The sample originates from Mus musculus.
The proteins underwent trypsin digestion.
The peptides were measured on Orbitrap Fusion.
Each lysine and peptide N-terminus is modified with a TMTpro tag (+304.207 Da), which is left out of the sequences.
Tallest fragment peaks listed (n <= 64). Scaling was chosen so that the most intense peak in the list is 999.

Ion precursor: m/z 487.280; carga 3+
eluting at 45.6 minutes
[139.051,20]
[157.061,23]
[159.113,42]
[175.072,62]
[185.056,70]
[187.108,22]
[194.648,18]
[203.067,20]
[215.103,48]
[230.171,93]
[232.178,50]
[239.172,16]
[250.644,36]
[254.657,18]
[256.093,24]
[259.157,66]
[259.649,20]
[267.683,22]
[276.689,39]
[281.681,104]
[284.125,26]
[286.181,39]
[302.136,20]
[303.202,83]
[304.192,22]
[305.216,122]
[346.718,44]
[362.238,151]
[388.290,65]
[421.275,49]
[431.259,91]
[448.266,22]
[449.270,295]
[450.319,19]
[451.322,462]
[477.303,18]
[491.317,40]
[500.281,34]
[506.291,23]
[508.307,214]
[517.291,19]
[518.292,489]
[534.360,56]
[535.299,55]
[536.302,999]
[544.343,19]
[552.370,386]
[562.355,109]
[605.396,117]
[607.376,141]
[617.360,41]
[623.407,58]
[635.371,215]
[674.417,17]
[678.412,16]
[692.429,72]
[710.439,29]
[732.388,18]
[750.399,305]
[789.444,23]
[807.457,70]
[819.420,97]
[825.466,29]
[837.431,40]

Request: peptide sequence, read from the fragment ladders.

Precursor (3+) at m/z 487.280: neutral mass 1458.818 Da.

y ladder, starting at 19.018 for water plus a proton, read from the C-terminus:
y1 451.322: +432.304 = K(+304.21)
y2 552.370: +101.048 = T
y3 623.407: +71.037 = A
y4 710.439: +87.032 = S
y5 825.466: +115.027 = D
Interval from the last y ion to the full peptide (MH+): 634.36 = a gap (residues unknown)

From the N-terminus, the b series, with one proton (1.007) as its origin:
b1 362.238: +361.231 = G with the terminal +304.21
b2 449.270: +87.032 = S
b3 536.302: +87.032 = S
b4 635.371: +99.069 = V
b5 750.399: +115.028 = D
b6 837.431: +87.032 = S
Interval from the last b ion to the full peptide (MH+ less H2O): 604.38 = a gap (residues unknown)

Peptide match GSSVDSATK; calc. mass 1458.818 Da.

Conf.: confident
Fragment ions: 451.322 y1; 552.370 y2; 276.689 y2 2+; 623.407 y3; 710.439 y4; 825.466 y5; 506.291 y7 2+; 362.238 b1; 449.270 b2; 536.302 b3; 635.371 b4; 750.399 b5; 837.431 b6; 534.360 y2-H2O; 267.683 y2-H2O 2+; 605.396 y3-H2O; 303.202 y3-H2O 2+; 692.429 y4-H2O; 346.718 y4-H2O 2+; 807.457 y5-H2O; 431.259 b2-H2O; 518.292 b3-H2O; 617.360 b4-H2O; 732.388 b5-H2O; 819.420 b6-H2O; 421.275 a2; 508.307 a3; 607.376 a4; 157.061 int(SS-H2O); 159.113 int(SV-CO); 175.072 int(SS); 185.056 int(DS-H2O); 187.108 int(SV); 203.067 int(DS); 215.103 int(VD); 284.125 int(SVD-H2O); 302.136 int(SVD); 305.216 intact tag